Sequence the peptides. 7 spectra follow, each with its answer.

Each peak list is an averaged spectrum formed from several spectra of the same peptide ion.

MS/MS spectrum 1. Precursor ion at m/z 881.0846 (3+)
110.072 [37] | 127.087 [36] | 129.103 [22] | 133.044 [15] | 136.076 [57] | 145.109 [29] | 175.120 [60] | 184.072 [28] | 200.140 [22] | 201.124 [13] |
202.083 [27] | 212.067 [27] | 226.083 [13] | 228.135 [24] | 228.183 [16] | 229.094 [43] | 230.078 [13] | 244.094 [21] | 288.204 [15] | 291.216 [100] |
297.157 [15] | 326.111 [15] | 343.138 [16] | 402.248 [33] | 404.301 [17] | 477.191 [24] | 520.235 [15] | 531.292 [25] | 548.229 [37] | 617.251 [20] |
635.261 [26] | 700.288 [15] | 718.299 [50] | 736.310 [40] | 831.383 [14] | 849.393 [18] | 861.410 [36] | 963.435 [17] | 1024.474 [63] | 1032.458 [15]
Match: [+144.1021]-NGC[+57.0215]ASTINSINNNIYSNEENIR
P(correct): 90%
Close rivals: none close
Modifications: an iTRAQ 4-plex tag on the N-terminus and carbamidomethylation on C3; Calculated mass: 2640.2320 Da; Matched intensity: 40%; Protein match: Structural maintenance of chromosomes protein 3 homolog (PFD0685c, Q8I1U7); Position in protein: 713-734; Protein's organism: Plasmodium falciparum; Residues whose order the peaks leave open: N1-I14, S16-E18
Peak identities: y1 +R at 175.120, y2 +I at 288.204, y3 +N at 402.248, y4 +E at 531.292, y7 +SNE at 861.410, y8 +Y at 1024.474, b5-17 at 617.251, b6-17 at 718.299, b7-17 at 831.383, b9-17 at 1032.458, NNN internal at 343.138, imm. C(cam) at 133.044, imm. Y at 136.076, whole tag at 145.109

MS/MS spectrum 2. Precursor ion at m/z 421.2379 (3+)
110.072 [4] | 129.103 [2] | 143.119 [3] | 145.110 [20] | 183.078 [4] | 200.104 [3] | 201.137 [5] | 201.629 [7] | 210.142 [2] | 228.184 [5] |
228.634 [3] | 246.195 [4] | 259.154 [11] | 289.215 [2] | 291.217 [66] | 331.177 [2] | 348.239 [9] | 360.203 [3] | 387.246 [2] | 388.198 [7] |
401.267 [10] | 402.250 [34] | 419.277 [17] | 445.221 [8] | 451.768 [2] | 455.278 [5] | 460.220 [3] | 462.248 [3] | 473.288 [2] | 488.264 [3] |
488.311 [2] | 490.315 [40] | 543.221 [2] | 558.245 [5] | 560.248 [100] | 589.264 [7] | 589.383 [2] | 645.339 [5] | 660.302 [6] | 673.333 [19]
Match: [+144.1021]-NEGDLVAQK[+144.1021]
P(correct): 99%
Close rivals: none close
Modifications: an iTRAQ 4-plex tag on the N-terminus and an iTRAQ 4-plex tag on K9; Calculated mass: 1260.6918 Da; Matched intensity: 82%; Residues whose order the peaks leave open: none
Peak identities: y1 +K[+144.1021] at 291.217, y2 +Q at 419.277, y2^2+ at 210.142, y3 +A at 490.315, y4 +V at 589.383, b1 +[+144.1021]-N at 259.154, b2 +E at 388.198, b3 +G at 445.221, b4 +D at 560.248, b5 +L at 673.333, y2-18 at 401.267, y2-17 at 402.250, y2-17^2+ at 201.629, y3-17 at 473.288, b4-17 at 543.221, a2 at 360.203, a5 at 645.339, AQ internal at 200.104, whole tag at 145.110

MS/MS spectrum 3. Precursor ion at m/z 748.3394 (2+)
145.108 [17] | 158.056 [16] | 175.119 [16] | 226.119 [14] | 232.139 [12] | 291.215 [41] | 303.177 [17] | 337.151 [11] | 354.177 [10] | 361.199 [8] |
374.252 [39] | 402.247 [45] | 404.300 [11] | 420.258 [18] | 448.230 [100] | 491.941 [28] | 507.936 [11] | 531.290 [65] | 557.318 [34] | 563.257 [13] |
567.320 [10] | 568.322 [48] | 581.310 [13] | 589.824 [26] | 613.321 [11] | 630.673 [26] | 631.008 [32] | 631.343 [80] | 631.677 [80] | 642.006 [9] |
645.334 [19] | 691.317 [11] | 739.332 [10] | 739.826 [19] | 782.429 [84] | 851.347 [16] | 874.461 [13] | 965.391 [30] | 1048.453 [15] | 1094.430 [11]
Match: [+144.1021]-SAVENC[+57.0215]QDSWR
P(correct): 99%
Close rivals: none close
Modifications: an iTRAQ 4-plex tag on the N-terminus and carbamidomethylation on C6; Calculated mass: 1494.6643 Da; Matched intensity: 43%; Residues whose order the peaks leave open: none
Peak identities: y1 +R at 175.119, y2 +W at 361.199, y3 +S at 448.230, y4 +D at 563.257, y5 +Q at 691.317, y6 +C[+57.0215] at 851.347, y7 +N at 965.391, y8 +E at 1094.430, b1 +[+144.1021]-S at 232.139, b2 +A at 303.177, b3 +V at 402.247, b4 +E at 531.290, b5 +N at 645.334, b8 +C[+57.0215]QD at 1048.453, a3 at 374.252, parent-18^2+ at 739.332, parent-17^2+ at 739.826, whole tag at 145.108

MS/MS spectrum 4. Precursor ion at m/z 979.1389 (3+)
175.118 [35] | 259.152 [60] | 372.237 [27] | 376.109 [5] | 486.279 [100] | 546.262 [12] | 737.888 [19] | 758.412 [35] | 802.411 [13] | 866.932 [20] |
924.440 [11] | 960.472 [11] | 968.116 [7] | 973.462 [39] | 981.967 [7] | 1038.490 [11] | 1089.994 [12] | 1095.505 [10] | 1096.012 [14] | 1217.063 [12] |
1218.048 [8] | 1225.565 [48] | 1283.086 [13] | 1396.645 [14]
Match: [+144.1021]-NLNPYNNNDEEK[+144.1021]QNSDVLNQER
P(correct): 99%
Close rivals: none close
Modifications: an iTRAQ 4-plex tag on the N-terminus and an iTRAQ 4-plex tag on K12; Calculated mass: 2934.3947 Da; Matched intensity: 88%; Protein match: Uncharacterized protein PF3D7_1446700 (PF14_0444, Q8IL06); Position in protein: 16-37; Protein's organism: Plasmodium falciparum; Residues whose order the peaks leave open: P4-Y5, K12-N14, S15-D16, V17-L18, N19-E21
Peak identities: y1 +R at 175.118, y4 +NQE at 546.262, y6 +VL at 758.412, y8 +SD at 960.472, y11^2+ +K[+144.1021]QN at 737.888, y12^2+ +E at 802.411, y13^2+ +E at 866.932, y14^2+ +D at 924.440, y16^2+ +NN at 1038.490, y17^2+ +N at 1095.505, y19^2+ +PY at 1225.565, b1 +[+144.1021]-N at 259.152, b2 +L at 372.237, b3 +N at 486.279, y19-17^2+ at 1217.063, parent-17^3+ at 973.462, y17^2+ 13C at 1096.012

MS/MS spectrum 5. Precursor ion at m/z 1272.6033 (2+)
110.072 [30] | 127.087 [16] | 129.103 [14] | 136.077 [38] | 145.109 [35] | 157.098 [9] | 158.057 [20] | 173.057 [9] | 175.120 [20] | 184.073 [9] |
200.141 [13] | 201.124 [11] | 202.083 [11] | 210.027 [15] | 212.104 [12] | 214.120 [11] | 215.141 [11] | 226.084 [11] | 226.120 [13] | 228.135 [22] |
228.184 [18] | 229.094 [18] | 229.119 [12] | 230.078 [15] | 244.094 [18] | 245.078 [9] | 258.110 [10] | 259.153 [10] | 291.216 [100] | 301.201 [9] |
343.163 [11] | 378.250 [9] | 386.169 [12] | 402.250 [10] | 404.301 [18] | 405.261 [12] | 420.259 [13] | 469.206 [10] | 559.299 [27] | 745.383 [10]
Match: [+144.1021]-NSVNWLGNFFSNNDNQEEK[+144.1021]
P(correct): 90%
Close rivals: none close
Modifications: an iTRAQ 4-plex tag on the N-terminus and an iTRAQ 4-plex tag on K19; Calculated mass: 2543.1921 Da; Matched intensity: 30%; Residues whose order the peaks leave open: S2-N4, L6-E17
Peak identities: y1 +K[+144.1021] at 291.216, y2 +E at 420.259, b1 +[+144.1021]-N at 259.153, b4 +SVN at 559.299, b5 +W at 745.383, y2-18 at 402.250, whole tag at 145.109

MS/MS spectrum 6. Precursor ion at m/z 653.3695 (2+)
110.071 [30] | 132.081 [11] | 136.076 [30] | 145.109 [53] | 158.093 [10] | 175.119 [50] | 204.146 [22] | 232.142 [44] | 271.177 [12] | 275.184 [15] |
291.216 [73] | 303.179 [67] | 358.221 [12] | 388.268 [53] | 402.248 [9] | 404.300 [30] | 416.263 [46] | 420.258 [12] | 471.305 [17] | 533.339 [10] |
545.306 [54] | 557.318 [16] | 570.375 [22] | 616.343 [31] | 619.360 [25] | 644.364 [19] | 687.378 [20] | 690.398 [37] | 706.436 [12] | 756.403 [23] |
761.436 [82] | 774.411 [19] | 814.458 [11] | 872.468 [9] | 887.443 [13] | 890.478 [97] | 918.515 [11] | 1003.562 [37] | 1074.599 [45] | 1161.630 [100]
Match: [+144.1021]-SAIEAASMILR
P(correct): 99%
Close rivals: none close
Modifications: an iTRAQ 4-plex tag on the N-terminus; Calculated mass: 1304.7244 Da; Matched intensity: 69%; Residues whose order the peaks leave open: M8-L10
Peak identities: y1 +R at 175.119, y5 at 619.360, y6 +A at 690.398, y7 +A at 761.436, y8 +E at 890.478, y9 +I at 1003.562, y10 +A at 1074.599, b1 +[+144.1021]-S at 232.142, b2 +A at 303.179, b3 +I at 416.263, b4 +E at 545.306, b5 +A at 616.343, b6 +A at 687.378, b7 +S at 774.411, y1-17 at 158.093, y2-17 at 271.177, y8-18 at 872.468, b7-18 at 756.403, b8-18 at 887.443, a1 at 204.146, a2 at 275.184, a3 at 388.268, parent-18^2+ at 644.364, MIL internal at 358.221, whole tag at 145.109

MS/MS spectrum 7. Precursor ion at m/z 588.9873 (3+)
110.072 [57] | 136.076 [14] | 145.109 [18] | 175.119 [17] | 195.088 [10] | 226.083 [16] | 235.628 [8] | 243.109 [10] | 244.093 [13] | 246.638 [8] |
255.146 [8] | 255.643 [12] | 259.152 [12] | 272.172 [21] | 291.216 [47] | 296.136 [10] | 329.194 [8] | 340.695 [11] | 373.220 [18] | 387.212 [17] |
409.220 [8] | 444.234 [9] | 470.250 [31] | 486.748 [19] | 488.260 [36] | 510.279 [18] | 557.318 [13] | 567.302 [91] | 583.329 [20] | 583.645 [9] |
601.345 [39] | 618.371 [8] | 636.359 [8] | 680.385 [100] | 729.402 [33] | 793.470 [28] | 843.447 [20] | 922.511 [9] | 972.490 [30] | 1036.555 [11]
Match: [+144.1021]-NQTLQNEILGHTPR
P(correct): 99%
Close rivals: none close
Modifications: an iTRAQ 4-plex tag on the N-terminus; Calculated mass: 1763.9400 Da; Matched intensity: 81%; Residues whose order the peaks leave open: none
Peak identities: y1 +R at 175.119, y2 +P at 272.172, y3 +T at 373.220, y4 +H at 510.279, y4^2+ at 255.643, y5 +G at 567.302, y6 +L at 680.385, y6^2+ at 340.695, y7 +I at 793.470, y8 +E at 922.511, y9 +N at 1036.555, b1 +[+144.1021]-N at 259.152, b2 +Q at 387.212, b3 +T at 488.260, b4 +L at 601.345, b5 +Q at 729.402, b6 +N at 843.447, b7 +E at 972.490, y2-17 at 255.146, y4-18^2+ at 246.638, b3-18 at 470.250, GH internal at 195.088, NE-18 internal at 226.083, QN internal at 243.109, NE internal at 244.093, GHT internal at 296.136, LGHT internal at 409.220, imm. H at 110.072, whole tag at 145.109

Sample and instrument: The analysed material came from Plasmodium falciparum. The peptide ions were fragmented by HCD.